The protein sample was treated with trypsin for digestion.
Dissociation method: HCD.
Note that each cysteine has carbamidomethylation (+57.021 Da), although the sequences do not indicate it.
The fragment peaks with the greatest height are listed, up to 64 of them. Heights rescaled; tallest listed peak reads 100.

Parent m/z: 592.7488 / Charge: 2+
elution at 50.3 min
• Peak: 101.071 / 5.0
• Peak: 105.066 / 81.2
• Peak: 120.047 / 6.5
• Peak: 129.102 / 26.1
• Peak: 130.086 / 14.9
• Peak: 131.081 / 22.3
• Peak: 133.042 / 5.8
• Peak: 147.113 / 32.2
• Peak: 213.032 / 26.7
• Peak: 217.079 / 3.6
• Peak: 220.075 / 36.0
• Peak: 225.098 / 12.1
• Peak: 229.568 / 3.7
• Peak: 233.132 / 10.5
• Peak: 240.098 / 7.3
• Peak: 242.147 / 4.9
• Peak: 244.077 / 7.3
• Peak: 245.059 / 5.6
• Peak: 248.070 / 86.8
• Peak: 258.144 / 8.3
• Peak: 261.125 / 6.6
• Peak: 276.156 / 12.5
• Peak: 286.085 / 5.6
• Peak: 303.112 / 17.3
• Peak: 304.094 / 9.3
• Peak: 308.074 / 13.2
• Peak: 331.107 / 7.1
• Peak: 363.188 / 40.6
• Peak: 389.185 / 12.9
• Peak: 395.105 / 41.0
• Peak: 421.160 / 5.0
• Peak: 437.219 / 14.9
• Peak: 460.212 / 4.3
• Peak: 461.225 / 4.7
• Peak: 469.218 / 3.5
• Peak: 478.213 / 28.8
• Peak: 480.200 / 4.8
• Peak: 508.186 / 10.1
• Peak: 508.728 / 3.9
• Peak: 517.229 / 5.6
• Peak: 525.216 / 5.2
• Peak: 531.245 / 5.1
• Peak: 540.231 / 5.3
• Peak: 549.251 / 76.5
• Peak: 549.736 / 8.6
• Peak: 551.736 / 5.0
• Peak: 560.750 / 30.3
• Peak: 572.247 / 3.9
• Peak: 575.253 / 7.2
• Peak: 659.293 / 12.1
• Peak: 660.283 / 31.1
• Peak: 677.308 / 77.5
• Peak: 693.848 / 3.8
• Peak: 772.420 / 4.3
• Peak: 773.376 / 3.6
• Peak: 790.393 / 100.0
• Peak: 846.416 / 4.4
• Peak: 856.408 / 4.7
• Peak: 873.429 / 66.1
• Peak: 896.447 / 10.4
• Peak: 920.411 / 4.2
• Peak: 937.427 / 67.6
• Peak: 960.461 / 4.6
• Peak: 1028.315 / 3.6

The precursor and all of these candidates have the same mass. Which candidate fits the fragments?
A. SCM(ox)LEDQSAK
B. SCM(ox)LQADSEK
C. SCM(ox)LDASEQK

Answer: B

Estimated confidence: 99%
Assigned peaks: 147.113 -> y1, 276.156 -> y2, 363.188 -> y3, 478.213 -> y4, 549.251 -> y5, 677.308 -> y6, 790.393 -> y7, 937.427 -> y8, 469.218 -> y8²⁺, 248.070 -> b2, 395.105 -> b3, 508.186 -> b4, 129.102 -> y1-H2O, 130.086 -> y1-NH3, 258.144 -> y2-H2O, 531.245 -> y5-H2O, 659.293 -> y6-H2O, 660.283 -> y6-NH3, 873.429 -> y8-CH4SO, 437.219 -> y8-CH4SO²⁺, 540.231 -> y9-H2O²⁺, 331.107 -> b3-CH4SO, 572.247 -> b5-CH4SO, 220.075 -> a2, 560.750 -> prec-CH4SO²⁺, 233.132 -> int M(ox)L-CO, 261.125 -> int M(ox)L, 308.074 -> int CM(ox), 389.185 -> int M(ox)LQ, 421.160 -> int CM(ox)L, 101.071 -> Imm-Q, 133.042 -> Imm-C(cam)